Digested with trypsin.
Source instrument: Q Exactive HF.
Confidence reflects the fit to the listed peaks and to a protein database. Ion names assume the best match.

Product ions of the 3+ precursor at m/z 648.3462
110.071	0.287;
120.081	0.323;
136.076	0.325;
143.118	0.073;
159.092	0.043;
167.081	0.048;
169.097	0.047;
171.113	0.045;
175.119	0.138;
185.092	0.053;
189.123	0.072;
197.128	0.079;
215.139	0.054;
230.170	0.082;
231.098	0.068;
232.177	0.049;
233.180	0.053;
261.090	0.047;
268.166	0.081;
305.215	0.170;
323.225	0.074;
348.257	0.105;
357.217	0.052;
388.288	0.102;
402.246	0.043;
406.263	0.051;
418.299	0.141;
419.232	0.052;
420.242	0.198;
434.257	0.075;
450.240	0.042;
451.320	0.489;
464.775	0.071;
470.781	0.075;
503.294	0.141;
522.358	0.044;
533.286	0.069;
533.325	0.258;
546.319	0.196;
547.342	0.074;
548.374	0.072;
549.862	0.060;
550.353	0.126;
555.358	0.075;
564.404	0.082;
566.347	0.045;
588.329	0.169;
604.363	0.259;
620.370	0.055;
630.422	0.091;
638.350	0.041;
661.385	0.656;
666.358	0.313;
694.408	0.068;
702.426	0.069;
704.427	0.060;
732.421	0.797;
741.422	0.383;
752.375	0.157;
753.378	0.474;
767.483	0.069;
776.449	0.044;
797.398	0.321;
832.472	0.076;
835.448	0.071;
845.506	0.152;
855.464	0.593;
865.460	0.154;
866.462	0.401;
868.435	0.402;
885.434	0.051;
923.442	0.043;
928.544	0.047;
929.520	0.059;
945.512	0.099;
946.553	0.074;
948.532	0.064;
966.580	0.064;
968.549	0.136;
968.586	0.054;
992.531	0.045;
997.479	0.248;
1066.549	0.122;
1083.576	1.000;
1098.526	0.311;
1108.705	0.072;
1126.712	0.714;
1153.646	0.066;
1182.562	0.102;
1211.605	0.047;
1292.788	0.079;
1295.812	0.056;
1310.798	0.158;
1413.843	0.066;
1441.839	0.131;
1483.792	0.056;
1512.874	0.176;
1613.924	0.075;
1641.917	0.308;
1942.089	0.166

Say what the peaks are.
Imm-Y (136.076); y1 (175.119); intact tag (305.215); y3 (402.246); b1 (420.242); y4 (503.294); b2 (533.325); b3 (661.385); y5 (666.358); a4 (704.427); b4 (732.421); y6 (797.398); b5 (845.506); y7 (868.435); b6-H2O (928.544); b6-NH3 (929.520); b6 (946.553); y8 (997.479); y9 (1098.526); y10 (1211.605)

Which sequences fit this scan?
1. [TMTpro]-DLQALTEAMYTNLR (prob. 0.99)

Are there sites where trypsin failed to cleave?
None were missed.